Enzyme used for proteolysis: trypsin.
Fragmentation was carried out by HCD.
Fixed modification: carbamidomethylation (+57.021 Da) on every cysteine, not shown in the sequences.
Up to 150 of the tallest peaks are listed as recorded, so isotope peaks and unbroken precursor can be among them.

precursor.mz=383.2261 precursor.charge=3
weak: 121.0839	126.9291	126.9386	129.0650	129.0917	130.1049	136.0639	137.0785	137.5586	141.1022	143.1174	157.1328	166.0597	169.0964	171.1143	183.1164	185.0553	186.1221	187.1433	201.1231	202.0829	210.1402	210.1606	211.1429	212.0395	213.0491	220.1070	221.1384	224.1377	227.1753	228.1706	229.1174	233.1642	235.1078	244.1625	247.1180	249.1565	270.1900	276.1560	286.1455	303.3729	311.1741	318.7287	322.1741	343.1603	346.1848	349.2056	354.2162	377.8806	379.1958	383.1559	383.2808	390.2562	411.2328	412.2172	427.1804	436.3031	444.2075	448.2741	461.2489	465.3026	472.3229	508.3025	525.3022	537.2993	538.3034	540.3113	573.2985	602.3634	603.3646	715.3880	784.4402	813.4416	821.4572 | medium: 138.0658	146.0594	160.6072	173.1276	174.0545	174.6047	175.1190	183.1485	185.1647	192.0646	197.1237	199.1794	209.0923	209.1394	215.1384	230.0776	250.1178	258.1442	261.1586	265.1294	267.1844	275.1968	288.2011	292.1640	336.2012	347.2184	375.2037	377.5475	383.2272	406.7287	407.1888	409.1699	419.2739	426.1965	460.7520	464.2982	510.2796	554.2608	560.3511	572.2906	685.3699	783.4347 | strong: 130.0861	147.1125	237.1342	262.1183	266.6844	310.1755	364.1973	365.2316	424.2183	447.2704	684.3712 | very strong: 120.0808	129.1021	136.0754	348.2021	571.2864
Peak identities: imm F = 120.0808, imm F+i = 121.0839, y1-H2O = 129.1021, y1-NH3 = 130.0861, y1-H2O+i = 130.1049, imm Y = 136.0754, imm Y+i = 137.0785, y1 = 147.1125, b3-NH3^2 = 174.6047, b3^2 = 183.1164, internal VH-CO = 209.1394, internal VH-CO+i = 210.1402, b2-H2O = 210.1606, b2-NH3 = 211.1429, b4-NH3^2 = 224.1377, b2 = 228.1706, internal IF-CO = 233.1642, internal VH = 237.1342, internal IF = 261.1586, internal FN = 262.1183, y4^2 = 286.1455, y2-H2O = 292.1640, y2 = 310.1755, internal VHV = 336.2012, b3-H2O = 347.2184, b3-NH3 = 348.2021, b3-NH3+i = 349.2056, b6-NH3^2 = 354.2162, b3 = 365.2316, internal IFN = 375.2037, precursor-NH3^3 = 377.5475, precursor-NH3^3+i = 377.8806, precursor^3 = 383.2272, y3-NH3 = 407.1888, b7-NH3^2 = 411.2328, y3 = 424.2183, a4 = 436.3031, b4-NH3 = 447.2704, b4-NH3+i = 448.2741, y7^2 = 460.7520, b4 = 464.2982, b4+i = 465.3026, y4-NH3 = 554.2608, b5-NH3 = 560.3511, y4 = 571.2864, y4+i = 572.2906, y4+2i = 573.2985, y5 = 684.3712, y5+i = 685.3699, y6 = 783.4347, y6+i = 784.4402, b7-NH3 = 821.4572
Top hit: KVHVIFNYK
Reliability: 99%
Modified residues: none
Intensity explained: 68%
Backbone bonds with an ion: 7 of 8
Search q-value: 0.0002
Observed mass: 1146.656 Da
Residues whose order the peaks leave open: K1-V2